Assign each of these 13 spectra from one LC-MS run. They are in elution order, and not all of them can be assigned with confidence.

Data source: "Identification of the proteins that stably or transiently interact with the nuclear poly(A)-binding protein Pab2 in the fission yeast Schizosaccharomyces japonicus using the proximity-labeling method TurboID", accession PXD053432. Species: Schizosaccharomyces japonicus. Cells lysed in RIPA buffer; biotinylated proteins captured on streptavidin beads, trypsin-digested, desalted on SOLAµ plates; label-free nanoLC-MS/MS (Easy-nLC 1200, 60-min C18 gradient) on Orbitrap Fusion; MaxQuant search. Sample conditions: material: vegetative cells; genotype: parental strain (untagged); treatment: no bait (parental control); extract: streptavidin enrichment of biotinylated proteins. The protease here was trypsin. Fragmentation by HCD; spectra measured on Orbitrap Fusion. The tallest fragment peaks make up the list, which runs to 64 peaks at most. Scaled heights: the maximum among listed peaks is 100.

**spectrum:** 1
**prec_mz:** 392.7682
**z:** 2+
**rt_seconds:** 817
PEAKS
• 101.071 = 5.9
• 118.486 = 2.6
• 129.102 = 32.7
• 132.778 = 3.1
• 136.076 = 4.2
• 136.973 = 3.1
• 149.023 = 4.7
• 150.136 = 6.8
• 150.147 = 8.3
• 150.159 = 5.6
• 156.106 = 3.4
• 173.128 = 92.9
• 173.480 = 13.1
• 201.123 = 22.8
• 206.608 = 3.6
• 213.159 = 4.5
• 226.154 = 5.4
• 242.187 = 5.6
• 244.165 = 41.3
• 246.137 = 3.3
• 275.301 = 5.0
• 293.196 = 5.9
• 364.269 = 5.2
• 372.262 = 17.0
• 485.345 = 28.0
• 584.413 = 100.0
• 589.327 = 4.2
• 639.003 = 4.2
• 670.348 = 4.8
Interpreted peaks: {"y2 +PK": 244.165, "y3 +K": 372.262, "y4 +L": 485.345, "y5 +V": 584.413, "b2 +TV": 201.123, "y1-H2O": 129.102, "y2-H2O": 226.154, "a2": 173.128, "VL internal": 213.159, "LK internal": 242.187}
Candidate: TVVLKPK, 80%

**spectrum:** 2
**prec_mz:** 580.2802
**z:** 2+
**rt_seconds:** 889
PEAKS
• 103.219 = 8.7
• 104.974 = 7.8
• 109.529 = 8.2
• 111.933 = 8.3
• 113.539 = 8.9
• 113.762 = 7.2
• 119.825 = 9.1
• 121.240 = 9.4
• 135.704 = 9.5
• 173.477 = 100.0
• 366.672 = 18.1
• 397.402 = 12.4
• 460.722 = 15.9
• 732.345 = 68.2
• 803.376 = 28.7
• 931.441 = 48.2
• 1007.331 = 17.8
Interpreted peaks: {"y6": 732.345, "y6^2": 366.672, "y7 +A": 803.376, "y9 +GA": 931.441}
Candidate: VEGAAPC[+57.0215]NSVR, 90%
Monoisotopic mass: 1158.5452 Da
Precursor mass error: +0.6 ppm
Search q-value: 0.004
From protein: methionine--tRNA ligase (rar1, B6JZX1)
Location: 37-47

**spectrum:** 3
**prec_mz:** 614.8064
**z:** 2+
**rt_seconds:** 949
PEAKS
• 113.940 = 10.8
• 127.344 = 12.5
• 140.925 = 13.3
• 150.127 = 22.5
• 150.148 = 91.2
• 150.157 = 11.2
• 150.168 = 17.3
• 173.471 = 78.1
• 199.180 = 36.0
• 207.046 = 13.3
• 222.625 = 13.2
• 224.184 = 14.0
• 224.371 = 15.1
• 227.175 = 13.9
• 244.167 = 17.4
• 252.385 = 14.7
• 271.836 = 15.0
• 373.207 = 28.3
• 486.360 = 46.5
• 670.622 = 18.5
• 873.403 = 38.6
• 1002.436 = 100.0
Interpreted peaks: {"y3 +PEK": 373.207, "y7": 873.403, "y8 +E": 1002.436, "b2 +II": 227.175, "a2": 199.180}
Candidate: IIENEQEPEK, 75%

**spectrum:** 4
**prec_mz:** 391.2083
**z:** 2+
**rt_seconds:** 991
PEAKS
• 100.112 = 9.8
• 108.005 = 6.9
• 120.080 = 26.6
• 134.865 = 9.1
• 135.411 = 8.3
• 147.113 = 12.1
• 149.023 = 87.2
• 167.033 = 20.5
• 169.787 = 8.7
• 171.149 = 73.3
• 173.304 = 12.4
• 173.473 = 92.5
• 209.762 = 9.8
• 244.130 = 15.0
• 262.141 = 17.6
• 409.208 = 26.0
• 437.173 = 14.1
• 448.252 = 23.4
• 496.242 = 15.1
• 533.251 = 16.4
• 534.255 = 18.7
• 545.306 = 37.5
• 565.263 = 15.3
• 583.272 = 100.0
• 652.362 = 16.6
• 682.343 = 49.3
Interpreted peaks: {"y1 +K": 147.113, "y2 +D": 262.141, "y3 +F": 409.208, "y4 +S": 496.242, "y5 +S": 583.272, "y6 +V": 682.343, "y2-H2O": 244.130, "y5-H2O": 565.263, "a2": 171.149, "imm F": 120.080}
Candidate: VVSSFDK, 99%
Monoisotopic mass: 780.4018 Da
Precursor mass error: +0.4 ppm
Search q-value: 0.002
From protein: Acyl carrier protein (SJAG_01238, B6K050)
Location: 39-45

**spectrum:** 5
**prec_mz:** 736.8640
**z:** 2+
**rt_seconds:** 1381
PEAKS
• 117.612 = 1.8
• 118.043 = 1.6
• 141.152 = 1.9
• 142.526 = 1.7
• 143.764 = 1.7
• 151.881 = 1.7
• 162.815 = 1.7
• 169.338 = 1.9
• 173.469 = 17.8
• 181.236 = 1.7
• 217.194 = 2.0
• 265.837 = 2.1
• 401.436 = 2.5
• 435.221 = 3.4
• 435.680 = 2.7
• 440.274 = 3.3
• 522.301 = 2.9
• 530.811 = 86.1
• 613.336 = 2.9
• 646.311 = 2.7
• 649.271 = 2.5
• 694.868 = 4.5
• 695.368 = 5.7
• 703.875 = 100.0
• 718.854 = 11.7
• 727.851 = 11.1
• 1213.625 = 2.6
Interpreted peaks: none
Candidate: not identified

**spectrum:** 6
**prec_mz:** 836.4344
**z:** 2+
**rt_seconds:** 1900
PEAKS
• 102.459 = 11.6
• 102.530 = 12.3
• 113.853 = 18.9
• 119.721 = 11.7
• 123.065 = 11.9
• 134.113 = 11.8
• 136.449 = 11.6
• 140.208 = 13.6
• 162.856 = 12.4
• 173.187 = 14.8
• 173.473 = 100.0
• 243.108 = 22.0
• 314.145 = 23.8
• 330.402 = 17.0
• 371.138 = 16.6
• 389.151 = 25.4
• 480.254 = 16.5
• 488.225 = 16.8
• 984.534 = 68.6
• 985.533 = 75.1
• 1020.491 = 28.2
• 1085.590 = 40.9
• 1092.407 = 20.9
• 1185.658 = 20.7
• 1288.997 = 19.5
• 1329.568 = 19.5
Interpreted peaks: {"y10": 984.534, "y11 +T": 1085.590, "b3 +EC[+57.0215]V": 389.151, "b4 +V": 488.225, "b3-H2O": 371.138, "y10 iso1": 985.533}
Candidate: EC[+57.0215]VVVTPPVTSSAPTK, 90%
Monoisotopic mass: 1670.8549 Da
Precursor mass error: -0.4 ppm
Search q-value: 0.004
From protein: Alpha-aminoadipate reductase (lys1, B6JWU4)
Location: 295-310

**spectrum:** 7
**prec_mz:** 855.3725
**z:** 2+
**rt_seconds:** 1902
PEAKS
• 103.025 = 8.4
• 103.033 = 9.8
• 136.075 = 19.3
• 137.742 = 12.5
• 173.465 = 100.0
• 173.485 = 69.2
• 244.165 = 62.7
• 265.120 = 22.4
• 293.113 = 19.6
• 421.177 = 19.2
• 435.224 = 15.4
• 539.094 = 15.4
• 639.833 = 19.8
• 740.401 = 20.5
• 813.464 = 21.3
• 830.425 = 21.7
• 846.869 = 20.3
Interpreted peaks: {"y2 +PK": 244.165, "y6": 740.401, "y7^2 +E": 435.224, "b2 +YE": 293.113, "b3 +Q": 421.177, "a2": 265.120, "precursor-NH3^2": 846.869, "imm Y": 136.075}
Candidate: YEQSGEM[+15.9949]EYAYVPK, 90%
Monoisotopic mass: 1708.7291 Da
Precursor mass error: +0.8 ppm
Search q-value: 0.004
From protein: Deoxyhypusine hydroxylase (mmd1, B6K221)
Location: 307-320

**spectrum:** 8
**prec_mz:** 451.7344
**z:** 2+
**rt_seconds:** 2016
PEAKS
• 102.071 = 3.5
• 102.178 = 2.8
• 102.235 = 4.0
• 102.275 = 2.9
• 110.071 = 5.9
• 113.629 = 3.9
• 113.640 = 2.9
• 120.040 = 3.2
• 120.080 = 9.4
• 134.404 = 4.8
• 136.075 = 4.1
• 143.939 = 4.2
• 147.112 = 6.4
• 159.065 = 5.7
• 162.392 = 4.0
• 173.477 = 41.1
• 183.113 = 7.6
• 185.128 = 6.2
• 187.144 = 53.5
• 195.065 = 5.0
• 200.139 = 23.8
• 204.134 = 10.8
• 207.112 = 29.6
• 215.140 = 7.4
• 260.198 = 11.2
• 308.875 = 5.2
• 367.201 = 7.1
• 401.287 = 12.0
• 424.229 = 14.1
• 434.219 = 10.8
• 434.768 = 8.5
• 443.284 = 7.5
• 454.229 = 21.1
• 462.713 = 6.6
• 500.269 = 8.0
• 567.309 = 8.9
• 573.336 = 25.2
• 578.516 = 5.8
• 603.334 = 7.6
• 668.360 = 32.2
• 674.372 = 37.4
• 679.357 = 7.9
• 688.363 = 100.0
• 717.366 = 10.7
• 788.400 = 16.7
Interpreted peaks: {"y1 +K": 147.112, "y2 +G": 204.134, "y3 +Y": 367.201, "y4 +S": 454.229, "y5 +L": 567.309, "y6 +T": 668.360, "a2": 207.112, "imm F": 120.080, "imm Y": 136.075}
Candidate: SFTLSYGK, 95%
Monoisotopic mass: 901.4545 Da
Precursor mass error: -0.3 ppm
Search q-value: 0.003
From protein: Fatty acid synthase subunit beta (fas1, B6K5Y1)
Location: 17-24

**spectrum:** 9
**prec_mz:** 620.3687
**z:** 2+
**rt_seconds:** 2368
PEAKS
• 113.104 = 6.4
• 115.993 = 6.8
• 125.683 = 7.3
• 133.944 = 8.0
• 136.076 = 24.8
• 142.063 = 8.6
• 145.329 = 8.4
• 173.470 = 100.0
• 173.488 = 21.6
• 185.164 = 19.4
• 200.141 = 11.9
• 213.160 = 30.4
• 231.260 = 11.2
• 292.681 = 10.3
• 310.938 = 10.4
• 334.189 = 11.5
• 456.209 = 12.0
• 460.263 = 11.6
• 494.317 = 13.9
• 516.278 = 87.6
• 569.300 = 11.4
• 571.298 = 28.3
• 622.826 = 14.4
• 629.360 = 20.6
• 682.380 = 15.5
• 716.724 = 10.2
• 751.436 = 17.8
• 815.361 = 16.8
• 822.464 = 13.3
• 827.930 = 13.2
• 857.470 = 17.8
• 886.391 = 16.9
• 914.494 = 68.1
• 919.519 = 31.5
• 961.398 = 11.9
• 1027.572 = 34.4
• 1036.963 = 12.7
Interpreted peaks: {"y5": 516.278, "y6 +I": 629.360, "y8 +EV": 857.470, "y9 +G": 914.494, "y10 +I": 1027.572, "b2 +VL": 213.160, "a2": 185.164}
Candidate: VLIGEVIPQSGK, 90%
Monoisotopic mass: 1238.7234 Da
Precursor mass error: -0.5 ppm
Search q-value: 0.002
From protein: AAA family ATPase ELf1 (elf1, B6K0Y6)
Location: 737-748

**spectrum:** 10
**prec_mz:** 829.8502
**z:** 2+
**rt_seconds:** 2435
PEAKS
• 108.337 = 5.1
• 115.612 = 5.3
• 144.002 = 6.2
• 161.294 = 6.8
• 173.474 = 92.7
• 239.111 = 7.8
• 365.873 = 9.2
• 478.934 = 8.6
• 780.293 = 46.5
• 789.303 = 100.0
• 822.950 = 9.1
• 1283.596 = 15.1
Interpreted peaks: none
Candidate: no reliable match

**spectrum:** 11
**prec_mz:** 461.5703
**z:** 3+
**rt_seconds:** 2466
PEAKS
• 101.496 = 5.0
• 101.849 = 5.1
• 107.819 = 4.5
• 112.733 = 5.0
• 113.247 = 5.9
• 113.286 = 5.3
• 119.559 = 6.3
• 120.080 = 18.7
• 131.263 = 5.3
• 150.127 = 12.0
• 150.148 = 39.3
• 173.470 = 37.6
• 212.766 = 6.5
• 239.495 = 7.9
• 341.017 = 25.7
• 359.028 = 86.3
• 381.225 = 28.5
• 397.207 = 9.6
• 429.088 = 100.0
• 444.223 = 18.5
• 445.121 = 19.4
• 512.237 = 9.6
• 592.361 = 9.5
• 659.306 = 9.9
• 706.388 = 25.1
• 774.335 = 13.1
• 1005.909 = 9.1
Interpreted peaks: {"y3 +SYK": 397.207, "y4 +D": 512.237, "y5 +F": 659.306, "y6 +D": 774.335, "b3-H2O": 381.225, "b6-H2O": 706.388, "imm F": 120.080}
Candidate: ELRPLDFDSYK, 90%
Monoisotopic mass: 1381.6878 Da
Precursor mass error: +0.9 ppm
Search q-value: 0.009
From protein: Sterol 14-demethylase (erg11, B6K2V0)
Location: 325-335

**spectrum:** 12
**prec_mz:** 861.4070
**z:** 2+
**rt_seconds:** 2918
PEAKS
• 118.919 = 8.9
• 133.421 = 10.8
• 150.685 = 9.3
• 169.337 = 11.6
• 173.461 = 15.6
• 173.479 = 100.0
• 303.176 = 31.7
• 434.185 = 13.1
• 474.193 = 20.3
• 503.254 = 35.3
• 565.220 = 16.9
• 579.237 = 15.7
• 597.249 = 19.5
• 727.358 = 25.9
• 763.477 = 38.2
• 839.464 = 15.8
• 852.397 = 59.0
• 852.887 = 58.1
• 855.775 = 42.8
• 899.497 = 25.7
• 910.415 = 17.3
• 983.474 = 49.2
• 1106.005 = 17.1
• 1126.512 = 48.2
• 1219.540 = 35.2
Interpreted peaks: none
Candidate: unassigned

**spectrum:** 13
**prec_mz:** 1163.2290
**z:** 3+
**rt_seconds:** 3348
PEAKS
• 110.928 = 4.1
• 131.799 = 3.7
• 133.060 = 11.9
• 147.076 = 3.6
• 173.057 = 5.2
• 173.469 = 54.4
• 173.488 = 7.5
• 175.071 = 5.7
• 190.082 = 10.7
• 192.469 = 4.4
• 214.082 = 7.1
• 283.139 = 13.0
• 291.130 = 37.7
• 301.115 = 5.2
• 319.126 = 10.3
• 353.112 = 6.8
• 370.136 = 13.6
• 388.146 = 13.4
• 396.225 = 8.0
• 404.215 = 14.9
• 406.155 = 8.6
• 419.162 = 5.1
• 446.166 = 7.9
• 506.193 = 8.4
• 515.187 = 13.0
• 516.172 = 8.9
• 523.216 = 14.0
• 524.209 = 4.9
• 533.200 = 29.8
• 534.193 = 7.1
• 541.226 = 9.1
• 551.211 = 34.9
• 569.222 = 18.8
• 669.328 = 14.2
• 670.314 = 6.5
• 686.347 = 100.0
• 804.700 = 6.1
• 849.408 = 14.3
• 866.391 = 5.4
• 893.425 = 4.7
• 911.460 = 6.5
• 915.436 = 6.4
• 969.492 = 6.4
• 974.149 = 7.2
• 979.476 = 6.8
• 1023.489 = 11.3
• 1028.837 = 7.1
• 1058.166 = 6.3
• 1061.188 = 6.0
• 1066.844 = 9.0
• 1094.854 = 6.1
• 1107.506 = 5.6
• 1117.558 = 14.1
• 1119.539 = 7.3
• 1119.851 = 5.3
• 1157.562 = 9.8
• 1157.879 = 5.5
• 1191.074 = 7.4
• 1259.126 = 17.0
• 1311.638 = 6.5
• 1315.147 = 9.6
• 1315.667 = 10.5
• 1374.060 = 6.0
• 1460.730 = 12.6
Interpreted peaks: none
Candidate: not identified